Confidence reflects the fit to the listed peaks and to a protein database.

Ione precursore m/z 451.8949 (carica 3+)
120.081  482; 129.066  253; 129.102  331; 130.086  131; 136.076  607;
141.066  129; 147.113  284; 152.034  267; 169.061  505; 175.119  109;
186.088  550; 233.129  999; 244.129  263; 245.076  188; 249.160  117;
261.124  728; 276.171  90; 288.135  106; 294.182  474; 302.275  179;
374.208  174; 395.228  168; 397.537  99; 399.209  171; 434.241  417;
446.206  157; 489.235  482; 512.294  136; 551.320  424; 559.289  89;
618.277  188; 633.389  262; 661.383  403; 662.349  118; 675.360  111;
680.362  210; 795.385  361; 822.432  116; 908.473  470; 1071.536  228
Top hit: GQPYIDEVGTFK 0.99
Mass error: +1.2 ppm | Source protein: Myelin protein P0 (MPZ, P25189) | Residues: 85-96 | Observed mass: 1352.663 Da | Residues the ladder does not order: G1-Q2, V8-G9
Interpreted peaks:
120.081  482 = imm F; 129.066  253 = n/a; 129.102  331 = y(1)-18; 130.086  131 = y(1)-17; 136.076  607 = imm Y;
141.066  129 = n/a; 147.113  284 = y(1); 152.034  267 = n/a; 169.061  505 = b(2)-17; 175.119  109 = n/a;
186.088  550 = b(2); 233.129  999 = internal PY-28; 244.129  263 = n/a; 245.076  188 = internal DE; 249.160  117 = n/a;
261.124  728 = internal PY; 276.171  90 = y(2)-18; 288.135  106 = n/a; 294.182  474 = y(2); 302.275  179 = n/a;
374.208  174 = internal PYI; 395.228  168 = y(3); 397.537  99 = n/a; 399.209  171 = n/a; 434.241  417 = y(4)-18;
446.206  157 = b(4); 489.235  482 = internal PYID; 512.294  136 = n/a; 551.320  424 = y(5); 559.289  89 = b(5);
618.277  188 = internal PYIDE; 633.389  262 = n/a; 661.383  403 = n/a; 662.349  118 = y(6)-18; 675.360  111 = n/a;
680.362  210 = y(6); 795.385  361 = y(7); 822.432  116 = n/a; 908.473  470 = y(8); 1071.536  228 = y(9)

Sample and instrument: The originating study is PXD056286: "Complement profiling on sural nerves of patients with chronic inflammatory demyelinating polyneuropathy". The sample under study is from Homo sapiens. Experimental condition: material: sural nerve. Digestion: trypsin. Recorded with HCD fragmentation (instrument: Q Exactive HF).